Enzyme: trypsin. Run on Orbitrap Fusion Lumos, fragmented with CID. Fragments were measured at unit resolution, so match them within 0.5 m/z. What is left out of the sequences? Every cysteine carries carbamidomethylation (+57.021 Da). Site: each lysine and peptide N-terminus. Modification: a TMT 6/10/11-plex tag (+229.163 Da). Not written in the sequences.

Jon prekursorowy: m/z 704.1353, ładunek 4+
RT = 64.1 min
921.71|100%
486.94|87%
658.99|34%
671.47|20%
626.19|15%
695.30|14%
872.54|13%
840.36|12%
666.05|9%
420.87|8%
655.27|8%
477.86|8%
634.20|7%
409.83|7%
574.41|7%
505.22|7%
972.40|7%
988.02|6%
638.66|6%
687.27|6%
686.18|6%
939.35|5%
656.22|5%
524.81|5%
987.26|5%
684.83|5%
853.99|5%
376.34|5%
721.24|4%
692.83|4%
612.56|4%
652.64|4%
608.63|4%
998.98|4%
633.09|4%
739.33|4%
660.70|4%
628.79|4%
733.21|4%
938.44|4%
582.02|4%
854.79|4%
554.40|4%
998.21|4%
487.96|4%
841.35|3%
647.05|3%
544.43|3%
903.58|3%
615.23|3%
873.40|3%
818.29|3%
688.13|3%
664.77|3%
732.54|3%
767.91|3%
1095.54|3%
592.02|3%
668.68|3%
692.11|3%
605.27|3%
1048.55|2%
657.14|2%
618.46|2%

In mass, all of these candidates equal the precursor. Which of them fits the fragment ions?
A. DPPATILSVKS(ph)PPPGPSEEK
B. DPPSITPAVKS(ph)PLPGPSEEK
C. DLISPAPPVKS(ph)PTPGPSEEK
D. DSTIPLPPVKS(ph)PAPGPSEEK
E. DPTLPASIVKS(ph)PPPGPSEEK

B
In terms of matched b and y ions, the counts are 13 for A, 21 for B, 12 for C, 10 for D and 13 for E.

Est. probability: 99%
Fragment matches:
- 486.94: y7++
- 505.22: y2+
- 626.19: b4+
- 634.20: y3+
- 658.99: y14+++
- 739.33: b5+
- 818.29: y5+
- 840.36: b6+
- 841.35: b6+ isotope
- 872.54: b13-H3PO4++
- 921.71: b13++
- 972.40: y7+